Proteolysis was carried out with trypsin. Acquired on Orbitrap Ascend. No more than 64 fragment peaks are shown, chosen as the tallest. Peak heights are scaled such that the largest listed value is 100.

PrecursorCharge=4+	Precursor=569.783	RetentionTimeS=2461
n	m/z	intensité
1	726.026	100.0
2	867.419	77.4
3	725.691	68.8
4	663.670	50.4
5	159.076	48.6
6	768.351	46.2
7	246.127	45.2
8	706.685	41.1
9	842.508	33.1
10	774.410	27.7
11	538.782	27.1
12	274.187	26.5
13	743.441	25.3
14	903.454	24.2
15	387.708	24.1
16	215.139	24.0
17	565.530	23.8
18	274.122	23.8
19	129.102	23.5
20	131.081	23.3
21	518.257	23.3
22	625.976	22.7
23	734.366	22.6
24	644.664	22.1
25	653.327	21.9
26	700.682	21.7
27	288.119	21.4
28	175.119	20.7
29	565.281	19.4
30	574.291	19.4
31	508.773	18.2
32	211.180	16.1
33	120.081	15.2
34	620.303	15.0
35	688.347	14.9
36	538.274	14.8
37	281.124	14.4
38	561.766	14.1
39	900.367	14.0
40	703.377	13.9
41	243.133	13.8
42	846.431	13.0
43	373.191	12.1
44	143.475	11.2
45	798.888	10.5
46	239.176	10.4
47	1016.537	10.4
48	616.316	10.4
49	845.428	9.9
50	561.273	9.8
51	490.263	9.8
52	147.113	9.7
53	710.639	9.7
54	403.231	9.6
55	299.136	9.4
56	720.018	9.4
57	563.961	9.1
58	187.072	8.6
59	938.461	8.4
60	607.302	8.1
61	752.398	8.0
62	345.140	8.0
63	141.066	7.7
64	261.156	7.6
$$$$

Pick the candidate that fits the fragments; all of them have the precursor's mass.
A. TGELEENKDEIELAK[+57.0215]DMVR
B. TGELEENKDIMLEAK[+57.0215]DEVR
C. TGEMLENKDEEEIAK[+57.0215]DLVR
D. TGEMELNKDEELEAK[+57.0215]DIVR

The answer is B. Matches among the b and y ions: 11 for A, 20 for B, 7 for C and 7 for D.

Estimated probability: 90%
Assignments:
a2 131.081
b2-H2O 141.066
b2 159.076
y1 175.119
int GE 187.072
int EL-CO 215.139
int EL 243.133
y2 274.187
b3 288.119
y6++ 387.708
y3 403.231
y8++ 508.773
y4 518.257
p-NH3++++ 565.530
y9++ 574.291
y15+++ 625.976
y16+++ 663.670
y11++ 688.347
y5 703.377
y17+++ 706.685
y18+++ 725.691
y18+++ isotope 726.026
y12++ 752.398
y6 774.410
y7 903.454
y15++ 938.461
y8 1016.537